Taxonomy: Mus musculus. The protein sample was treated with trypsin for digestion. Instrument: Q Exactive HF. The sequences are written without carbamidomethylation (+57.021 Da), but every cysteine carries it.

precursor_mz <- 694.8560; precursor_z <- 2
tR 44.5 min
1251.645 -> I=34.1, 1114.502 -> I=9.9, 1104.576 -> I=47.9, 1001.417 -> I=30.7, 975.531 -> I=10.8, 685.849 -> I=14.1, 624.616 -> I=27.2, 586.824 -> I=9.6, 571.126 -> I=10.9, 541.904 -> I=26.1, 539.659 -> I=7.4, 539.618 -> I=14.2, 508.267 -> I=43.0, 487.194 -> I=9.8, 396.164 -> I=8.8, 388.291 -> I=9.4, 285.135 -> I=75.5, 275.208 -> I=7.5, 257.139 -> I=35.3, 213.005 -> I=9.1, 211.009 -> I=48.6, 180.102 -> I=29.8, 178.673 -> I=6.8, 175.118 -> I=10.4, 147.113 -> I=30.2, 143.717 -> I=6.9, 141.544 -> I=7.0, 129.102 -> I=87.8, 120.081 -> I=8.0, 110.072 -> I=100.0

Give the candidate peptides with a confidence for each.
HFESLEEELKK [0.99]

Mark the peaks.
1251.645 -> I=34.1 y10, 1114.502 -> I=9.9 b9, 1104.576 -> I=47.9 y9, 1001.417 -> I=30.7 b8, 975.531 -> I=10.8 y8, 685.849 -> I=14.1 parent-H2O^2, 624.616 -> I=27.2 ?, 586.824 -> I=9.6 ?, 571.126 -> I=10.9 ?, 541.904 -> I=26.1 ?, 539.659 -> I=7.4 ?, 539.618 -> I=14.2 ?, 508.267 -> I=43.0 ?, 487.194 -> I=9.8 ?, 396.164 -> I=8.8 b3-H2O, 388.291 -> I=9.4 y3, 285.135 -> I=75.5 b2, 275.208 -> I=7.5 y2, 257.139 -> I=35.3 a2, 213.005 -> I=9.1 ?, 211.009 -> I=48.6 ?, 180.102 -> I=29.8 ?, 178.673 -> I=6.8 ?, 175.118 -> I=10.4 ?, 147.113 -> I=30.2 y1, 143.717 -> I=6.9 ?, 141.544 -> I=7.0 ?, 129.102 -> I=87.8 y1-H2O, 120.081 -> I=8.0 immonium F, 110.072 -> I=100.0 immonium H

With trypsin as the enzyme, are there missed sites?
Cleavage was missed after K10, for a total of 1.

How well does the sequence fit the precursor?
Using the theoretical m/z of 694.8564, one obtains an error of -0.6 ppm.

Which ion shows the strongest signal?
m/z 110.072 is due to immonium H, that is, the immonium ion of histidine.

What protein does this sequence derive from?
Leucine zipper protein 1 (Luzp1, Q8R4U7), residues 305 to 315.